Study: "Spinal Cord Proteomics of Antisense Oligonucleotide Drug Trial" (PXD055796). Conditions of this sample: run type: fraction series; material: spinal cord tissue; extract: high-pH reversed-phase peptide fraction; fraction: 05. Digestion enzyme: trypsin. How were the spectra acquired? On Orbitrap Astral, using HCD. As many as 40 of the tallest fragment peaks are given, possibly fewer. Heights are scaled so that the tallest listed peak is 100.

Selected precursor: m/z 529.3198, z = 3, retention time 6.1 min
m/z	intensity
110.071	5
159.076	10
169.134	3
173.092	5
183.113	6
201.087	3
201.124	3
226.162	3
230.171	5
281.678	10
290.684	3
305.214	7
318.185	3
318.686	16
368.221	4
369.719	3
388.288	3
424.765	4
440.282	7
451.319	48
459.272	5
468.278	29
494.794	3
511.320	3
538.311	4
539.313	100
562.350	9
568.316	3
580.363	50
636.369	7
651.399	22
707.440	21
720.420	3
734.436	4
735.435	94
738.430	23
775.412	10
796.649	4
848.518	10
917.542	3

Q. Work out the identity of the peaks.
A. y1 +K(tmtpro) (451.319) | y1^2 (226.162) | y2 +E (580.363) | y2^2 (290.684) | y3 +A (651.399) | y4 +S (738.430) | y4^2 (369.719) | b1 +(tmtpro)-Y (468.278) | b2 +A (539.313) | b3 +P (636.369) | b4 +V (735.435) | b5 +I (848.518) | y2-H2O (562.350) | y2-H2O^2 (281.678) | y4-H2O (720.420) | b6-H2O (917.542) | a1 (440.282) | a2 (511.320) | a4 (707.440) | int(SA) (159.076) | int(AE-CO) (173.092) | int(IS-H2O) (183.113) | int(AE) (201.087) | int(IS) (201.124) | tag ion (305.214)

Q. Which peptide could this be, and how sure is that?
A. (tmtpro)-YAPVISAEK(tmtpro) - 0.99